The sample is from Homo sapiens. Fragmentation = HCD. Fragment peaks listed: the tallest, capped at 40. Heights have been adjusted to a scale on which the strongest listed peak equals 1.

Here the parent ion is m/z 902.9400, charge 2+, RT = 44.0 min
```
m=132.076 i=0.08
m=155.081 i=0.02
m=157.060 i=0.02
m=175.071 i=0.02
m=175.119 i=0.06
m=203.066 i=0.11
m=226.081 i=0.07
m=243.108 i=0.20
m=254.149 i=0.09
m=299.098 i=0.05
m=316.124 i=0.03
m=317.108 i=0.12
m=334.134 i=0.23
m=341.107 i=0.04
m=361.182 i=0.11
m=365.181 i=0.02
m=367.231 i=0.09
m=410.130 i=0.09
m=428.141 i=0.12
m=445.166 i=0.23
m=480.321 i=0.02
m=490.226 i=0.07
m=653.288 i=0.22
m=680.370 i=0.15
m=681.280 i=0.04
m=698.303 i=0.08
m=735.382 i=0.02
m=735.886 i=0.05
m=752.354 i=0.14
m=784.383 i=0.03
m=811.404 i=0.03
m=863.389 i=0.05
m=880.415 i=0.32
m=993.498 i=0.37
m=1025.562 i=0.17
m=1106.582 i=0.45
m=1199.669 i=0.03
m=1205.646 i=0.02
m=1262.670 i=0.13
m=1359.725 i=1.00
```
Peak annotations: [(175.119, "y1 +R"), (361.182, "y3 +GE"), (490.226, "y4 +E"), (653.288, "y5 +Y"), (752.354, "y6 +V"), (880.415, "y7 +Q"), (993.498, "y8 +I"), (1106.582, "y9 +L"), (1205.646, "y10 +V"), (1262.670, "y11 +G"), (1359.725, "y12 +P"), (680.370, "y12^2+"), (203.066, "b2 +SD"), (317.108, "b3 +N"), (445.166, "b4 +Q"), (698.303, "b7 +PGV"), (863.389, "y7-17"), (735.886, "y13-17^2+"), (299.098, "b3-18"), (428.141, "b4-17"), (681.280, "b7-17"), (175.071, "a2"), (155.081, "internal-PG"), (243.108, "internal-NQ"), (254.149, "internal-PGV"), (367.231, "internal-PGVL"), (480.321, "internal-PGVLI")]
Sequences that fit:
#1 SDNQPGVLIQVYEGER picked at isotope +1 | 90%
Modified residues: none; Calculated mass: 1802.8799 Da; Matched intensity: 84%; Observed mass: 1803.865 Da (M+1 peak)